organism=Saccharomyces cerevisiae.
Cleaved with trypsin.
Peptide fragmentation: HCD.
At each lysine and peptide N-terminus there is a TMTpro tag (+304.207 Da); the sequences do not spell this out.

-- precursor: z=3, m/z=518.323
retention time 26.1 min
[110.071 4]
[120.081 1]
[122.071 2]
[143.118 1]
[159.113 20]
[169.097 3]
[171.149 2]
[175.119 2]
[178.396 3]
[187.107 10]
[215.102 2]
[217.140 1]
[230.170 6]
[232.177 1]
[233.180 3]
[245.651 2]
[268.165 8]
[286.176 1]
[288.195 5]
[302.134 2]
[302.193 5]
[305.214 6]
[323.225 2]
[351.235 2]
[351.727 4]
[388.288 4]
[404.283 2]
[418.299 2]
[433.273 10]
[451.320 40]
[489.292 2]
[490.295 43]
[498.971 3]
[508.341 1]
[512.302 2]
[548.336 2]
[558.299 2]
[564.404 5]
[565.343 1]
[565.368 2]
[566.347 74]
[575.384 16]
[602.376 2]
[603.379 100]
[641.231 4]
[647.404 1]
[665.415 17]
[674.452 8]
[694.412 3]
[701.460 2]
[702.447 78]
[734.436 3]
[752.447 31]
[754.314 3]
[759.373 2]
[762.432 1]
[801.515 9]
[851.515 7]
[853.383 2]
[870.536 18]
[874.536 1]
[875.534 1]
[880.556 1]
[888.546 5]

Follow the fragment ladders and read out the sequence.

Precursor m/z 518.323 at 3+ works out to 1551.947 Da neutral mass.

y ions, from the C-terminus, starting at water plus a proton (19.018):
y1 451.320: +432.302 = K(+304.21)
y2 566.347: +115.027 = D
y3 665.415: +99.068 = V
y4 752.447: +87.032 = S
y5 851.515: +99.068 = V
What remains between the final y ion and the whole peptide (MH+)? 701.44 = residues left unassigned

Beginning at a proton (1.007), read the b ions from the N-terminus:
b1 433.273: +432.266 = Q with the terminal +304.21
b2 490.295: +57.022 = G
b3 603.379: +113.084 = L/I
b4 702.447: +99.068 = V
b5 801.515: +99.068 = V
b6 888.546: +87.031 = S
Subtract the last b ion from the whole peptide (MH+, less water): 646.40 = residues left unassigned

So the match is QGLVVSVDK, and its mass works out to 1551.948 Da. Caveat: nothing in these steps tells L from I.

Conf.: near certain
Peaks accounted for: 603.379 = b3; 702.447 = b4; 566.347 = y2; 490.295 = b2; 451.320 = y1; 752.447 = y4; 159.113 = internal-VS-CO; 870.536 = b6-H2O; 665.415 = y3; 575.384 = a3; 187.107 = internal-VS; 433.273 = b1; 801.515 = b5; 268.165 = internal-VVS-H2O; 674.452 = a4; 851.515 = y5; 305.214 = cleaved tag; 888.546 = b6; 169.097 = internal-VS-H2O; 734.436 = y4-H2O; 548.336 = y2-H2O; 302.134 = internal-SVD; 215.102 = internal-VD; 286.176 = internal-VVS; 647.404 = y3-H2O